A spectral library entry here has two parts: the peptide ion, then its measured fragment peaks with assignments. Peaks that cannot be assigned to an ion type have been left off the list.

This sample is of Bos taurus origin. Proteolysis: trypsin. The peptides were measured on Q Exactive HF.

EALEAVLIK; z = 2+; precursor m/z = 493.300
72.081 409 immonium V
84.045 91 immonium E-H2O
84.081 72 immonium K-NH3
86.097 999 immonium L/I
102.055 113 a1
129.102 99 y1-H2O
130.087 82 y1-NH3
147.113 138 y1
173.092 118 a2
183.076 70 b2-H2O
201.087 62 b2
215.139 63 internal-LE-CO
243.133 79 internal-LE
260.196 115 y2
284.197 52 internal-AVL
296.161 48 b3-H2O
373.281 70 y3
413.241 64 internal-LEAV
472.347 61 y4
543.386 162 y5
654.418 40 y6-H2O
672.429 169 y6
785.512 41 y7
Probability: 0.99

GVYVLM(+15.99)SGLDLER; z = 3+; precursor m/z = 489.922
102.055 103 immonium E
129.102 999 a2
136.076 582 immonium Y
143.118 68 internal-GL-CO
157.097 244 b2
171.112 48 internal-GL
175.118 243 y1
185.164 75 internal-VL-CO
201.124 104 internal-LD-CO
213.160 52 internal-VL
229.119 54 internal-LD
235.143 352 internal-VY-CO
261.128 93 internal-LM(+15.99)
263.139 187 internal-VY
304.160 76 y2
320.160 129 b3
417.247 329 y3
516.265 56 y9-H2O^2+
523.260 60 internal-YVLM(+15.99)
532.270 405 y4
645.358 111 y5
702.378 143 y6
789.409 324 y7
872.447 107 y8-CH4SO
936.447 52 y8
985.532 91 y9-CH4SO
1049.525 64 y9
Probability: 0.99